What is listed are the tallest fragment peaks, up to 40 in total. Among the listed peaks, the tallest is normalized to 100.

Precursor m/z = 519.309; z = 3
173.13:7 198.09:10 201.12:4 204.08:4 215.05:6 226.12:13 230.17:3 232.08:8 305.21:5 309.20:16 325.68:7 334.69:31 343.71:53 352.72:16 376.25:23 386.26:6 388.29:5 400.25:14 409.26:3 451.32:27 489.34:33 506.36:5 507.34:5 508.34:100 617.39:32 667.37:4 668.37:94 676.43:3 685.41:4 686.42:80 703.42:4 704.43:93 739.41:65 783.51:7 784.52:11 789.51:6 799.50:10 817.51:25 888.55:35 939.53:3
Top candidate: (tmtpro)-ALQSLAC(cam)GK(tmtpro) (almost certain, 99%)
Chemical formula: C55[13C]14H120N14[15N]4O19S; Share of listed intensity explained: 78%; Backbone bonds with an ion: 8 of 8
Fragment annotation: internal SL-CO (173.13); internal SL (201.12); internal AC(cam)-CO (204.08); internal AC(cam) (232.08); cleaved tag (305.21); y_3++ (334.69); b_1 (376.25); y_1 (451.32); b_2 (489.34); y_2 (508.34); b_3 (617.39); y_3 (668.37); a_4 (676.43); b_4-H2O (686.42); b_4 (704.43); y_4 (739.41); a_5 (789.51); b_5-H2O (799.50); b_5 (817.51); b_6 (888.55); y_6 (939.53)

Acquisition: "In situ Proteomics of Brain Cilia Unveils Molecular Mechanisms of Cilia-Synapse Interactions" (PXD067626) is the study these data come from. This one is from Mus musculus. Conditions of this sample: extract: streptavidin-enriched biotinylated proteins; fraction: fraction 9. Digested with trypsin. The fragments were produced by HCD.